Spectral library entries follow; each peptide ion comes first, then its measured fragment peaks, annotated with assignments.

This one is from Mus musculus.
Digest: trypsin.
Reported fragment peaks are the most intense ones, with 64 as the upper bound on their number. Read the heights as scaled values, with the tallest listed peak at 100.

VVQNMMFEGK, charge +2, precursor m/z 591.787
225.096 6
243.091 5
257.155 4
315.166 16 y(3)-H2O
333.180 30 y(3)
342.176 4 VQN internal
343.100 4
357.124 5
365.130 5
374.149 13 QNM internal
377.129 4 NMM internal
412.163 7
425.219 5
428.695 5 y(7)²⁺
441.246 4 b(4)
442.686 5
445.221 4
462.239 12 y(4)-H2O
471.134 6
475.192 5
480.244 44 y(4)
484.218 4
488.160 6
491.767 5
492.725 6 y(8)²⁺
493.719 4
505.160 5
505.186 9 QNMM internal
519.749 4
524.201 12 NMMF internal
533.750 5
571.311 4
572.290 8 b(5)
576.264 7
604.262 7
611.283 44 y(5)
611.315 8
612.310 6
650.257 12
653.251 6
667.375 3
742.322 42 y(6)
744.329 6
760.311 5
763.291 14
779.327 6
800.468 4
838.350 5 y(7)-H2O
856.361 100 y(7)
863.342 6
869.350 4
890.393 5
913.355 4
932.359 3
940.489 4
961.505 5
966.402 54 y(8)-H2O
984.423 100 y(8)
995.393 4
996.387 6
1013.508 4
1067.463 7
1083.499 17 y(9)
1085.487 5
Chance of being right: 0.99

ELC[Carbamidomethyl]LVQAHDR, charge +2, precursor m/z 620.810
246.125 15
287.374 4
287.833 9
314.102 10
374.191 19
385.151 13 b(3)-H2O
403.164 12 b(3)
407.233 9
419.730 14 y(7)²⁺
457.236 21
466.149 3
483.224 22
483.248 2
498.237 26 y(4)
499.252 17
499.747 39 y(8)²⁺
499.790 9
501.159 8
502.638 11
516.249 14 b(4)
535.346 28
535.371 2
547.755 24
547.784 2
547.813 4
587.331 18
597.170 8
599.329 13
604.276 10
607.801 10
609.295 15
611.804 19 precursor-H2O²⁺
618.121 5
625.596 9
625.628 9
626.302 92 y(5)
637.277 9
690.326 2
717.382 15
725.369 38 y(6)
822.733 9
825.949 11
838.450 100 y(7)
838.479 14
845.949 6
866.404 12
897.391 17
935.385 10
943.480 13
962.458 8
980.458 3
981.389 5
981.457 9 y(8)-NH3
983.522 12
992.458 15
998.475 30
998.484 51 y(8)
999.767 8
999.807 3
1000.178 7
1072.559 12
Chance of being right: 0.99

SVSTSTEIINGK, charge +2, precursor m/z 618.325
201.151 18
274.166 15
277.195 23
308.142 12
359.178 23
373.195 20
379.255 20
383.171 14
403.233 13
413.754 15
431.283 32
442.247 14
443.185 15
449.249 17
451.906 8
494.322 14
507.291 16
522.249 19
529.313 8
533.280 13
545.273 12
568.324 16
591.311 10
596.325 10
596.371 20
605.330 16
610.267 15
650.327 13
656.382 10
672.412 15
673.398 19 y(6)
687.367 15
742.375 38
759.394 11
770.333 15
774.440 30 y(7)
779.488 11
805.406 9 b(8)
808.401 11
809.977 12
815.450 10
831.396 9
844.435 16 y(8)-NH3
846.428 10
861.469 86 y(8)
861.520 9
936.457 14
949.419 12
961.568 13
962.490 13
962.511 23 y(9)
963.470 15
963.495 23
987.497 8
992.508 11
1014.419 7
1031.503 11
1032.518 13 b(10)
1033.539 12
1041.491 9
1049.408 11
1049.527 100 y(10)
1050.544 31
1060.517 10
Chance of being right: 0.99